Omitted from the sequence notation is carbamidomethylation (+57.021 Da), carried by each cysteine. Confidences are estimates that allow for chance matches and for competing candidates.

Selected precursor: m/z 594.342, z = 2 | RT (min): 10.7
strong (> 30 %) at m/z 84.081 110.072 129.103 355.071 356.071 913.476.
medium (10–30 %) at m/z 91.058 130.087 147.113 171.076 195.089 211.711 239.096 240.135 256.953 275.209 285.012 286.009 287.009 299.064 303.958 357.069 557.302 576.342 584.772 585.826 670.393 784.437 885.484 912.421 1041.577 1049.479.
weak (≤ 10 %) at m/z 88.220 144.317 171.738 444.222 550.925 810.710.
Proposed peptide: RASEILNEKK, 99%
PTMs: none; Elemental formula: C50H90N16O17; Monoisotopic mass: 1186.6670 Da; Share of listed intensity explained: 42%; Backbone bonds with an ion: 6 of 9; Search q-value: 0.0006; Neutral mass: 1186.669 Da
Peaks accounted for: 147.113: y1; 275.209: y2; 444.222: b4; 557.302: b5; 670.393: b6; 784.437: b7; 913.476: b8; 1041.577: b9; 129.103: y1-H2O; 130.087: y1-NH3; 885.484: a8; 585.826: precursor-NH3++; 84.081: immonium K-NH3

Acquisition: The sample was obtained from Mus musculus. Digestion enzyme: trypsin. Acquired on Q Exactive HF with HCD.